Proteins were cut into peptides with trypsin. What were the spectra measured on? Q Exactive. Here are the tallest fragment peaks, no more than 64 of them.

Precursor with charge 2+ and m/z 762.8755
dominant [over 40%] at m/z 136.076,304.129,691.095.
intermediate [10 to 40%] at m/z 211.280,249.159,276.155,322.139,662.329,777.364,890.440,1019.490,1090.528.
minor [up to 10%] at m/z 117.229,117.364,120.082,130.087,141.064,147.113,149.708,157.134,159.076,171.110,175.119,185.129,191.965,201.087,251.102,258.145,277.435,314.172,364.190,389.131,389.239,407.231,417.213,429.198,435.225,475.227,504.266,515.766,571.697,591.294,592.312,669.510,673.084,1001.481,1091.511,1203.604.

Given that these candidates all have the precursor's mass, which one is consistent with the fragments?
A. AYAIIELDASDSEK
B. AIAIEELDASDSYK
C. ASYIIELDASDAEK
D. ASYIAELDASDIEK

(D)

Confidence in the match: 0.99
Fragment annotation:
y1+: 147.11
y2+: 276.16
y3+: 389.24
y4+: 504.27
y5+: 591.29
y6+: 662.33
y7+: 777.36
y8+: 890.44
y9+: 1019.49
y10+: 1090.53
y11+: 1203.60
b2+: 159.08
b3+: 322.14
b4+: 435.23
y1-NH3+: 130.09
y2-H2O+: 258.15
y9-H2O+: 1001.48
b2-H2O+: 141.06
b3-H2O+: 304.13
b4-H2O+: 417.21
a4+: 407.23
int IA-CO: 157.13
int IA: 185.13
int AE: 201.09
int SY: 251.10
int IAE: 314.17
int DASD: 389.13
int AELD: 429.20
imm(Y): 136.08